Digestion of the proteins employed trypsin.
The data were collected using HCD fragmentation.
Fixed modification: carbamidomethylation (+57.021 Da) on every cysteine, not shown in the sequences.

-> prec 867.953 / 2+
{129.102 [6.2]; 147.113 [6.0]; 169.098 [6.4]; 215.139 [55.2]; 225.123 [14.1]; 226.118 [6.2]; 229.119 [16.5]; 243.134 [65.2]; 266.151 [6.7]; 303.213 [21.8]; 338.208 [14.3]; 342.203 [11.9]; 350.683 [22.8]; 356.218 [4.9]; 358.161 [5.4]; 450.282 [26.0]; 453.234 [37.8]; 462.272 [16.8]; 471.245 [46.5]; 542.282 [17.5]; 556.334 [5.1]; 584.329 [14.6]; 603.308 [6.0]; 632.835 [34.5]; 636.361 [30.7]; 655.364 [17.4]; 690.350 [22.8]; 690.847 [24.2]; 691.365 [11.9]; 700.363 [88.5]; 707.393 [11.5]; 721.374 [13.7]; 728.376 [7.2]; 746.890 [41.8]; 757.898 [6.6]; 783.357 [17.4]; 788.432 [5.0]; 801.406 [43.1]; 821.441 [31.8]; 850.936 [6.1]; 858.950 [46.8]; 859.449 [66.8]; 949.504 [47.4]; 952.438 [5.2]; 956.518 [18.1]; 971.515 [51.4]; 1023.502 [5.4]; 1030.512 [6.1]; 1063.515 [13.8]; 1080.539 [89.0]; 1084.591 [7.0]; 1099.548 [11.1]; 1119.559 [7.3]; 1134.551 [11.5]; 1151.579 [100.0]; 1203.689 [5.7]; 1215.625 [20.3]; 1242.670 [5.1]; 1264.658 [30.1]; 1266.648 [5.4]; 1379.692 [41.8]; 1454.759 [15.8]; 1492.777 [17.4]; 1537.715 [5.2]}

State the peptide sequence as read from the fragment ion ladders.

The precursor, m/z 867.953 with charge state 2+, has neutral mass 1733.891 Da.

From a start of water plus a proton (19.018), the y ions read from the C-terminal end:
y1 147.113: +128.095 = K
y2 303.213: +156.100 = R
y3 450.282: +147.069 = F
y4 636.361: +186.079 = W
y5 707.393: +71.032 = A
y6 821.441: +114.048 = N
y7 949.504: +128.063 = Q
y8 1080.539: +131.035 = M
y9 1151.579: +71.040 = A
y10 1264.658: +113.079 = L/I
y11 1379.692: +115.034 = D
y12 1492.777: +113.085 = L/I
From: last y ion; to: whole peptide (MH+); difference: 242.12 = a gap consistent with E + L/I, or K + N

b series | from N-terminus | start H+ (1.007):
b2 243.134: +242.127 = a gap consistent with E + L/I, or K + N
b3 356.218: +113.084 = L/I
b4 471.245: +115.027 = D
b5 584.329: +113.084 = L/I
b6 655.364: +71.035 = A
b(n) 1099.548: +444.184 = a gap, left open

So far the sequence reads <242.127>LDLAMQNAWFRK, with masses in place of the unread parts. Mass does not tell L from I, so L stands for either.

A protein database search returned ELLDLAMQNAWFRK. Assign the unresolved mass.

Gap 242.127 -> EL (242.127)
The peptide's calculated mass is 1733.892 Da.

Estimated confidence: 0.99
Peak annotations:
ion	m/z
y9	1151.579
y8	1080.539
p-NH3^2	859.449
b2	243.134
a2	215.139
y7	949.504
p-H2O^2	858.950
b4	471.245
y12^2	746.890
y11	1379.692
b4-H2O	453.234
y10^2	632.835
y6	821.441
y4	636.361
y10	1264.658
y3	450.282
y11^2 iso1	690.847
y11^2	690.350
y2	303.213
y12	1492.777
b6	655.364
internal LD	229.119
b5	584.329
b3-H2O	338.208
b2-H2O	225.123
y8-NH3	1063.515
internal LLD	342.203
y5	707.393
y9-NH3	1134.551
b10	1099.548
y1-H2O	129.102
y1	147.113
a5	556.334
b3	356.218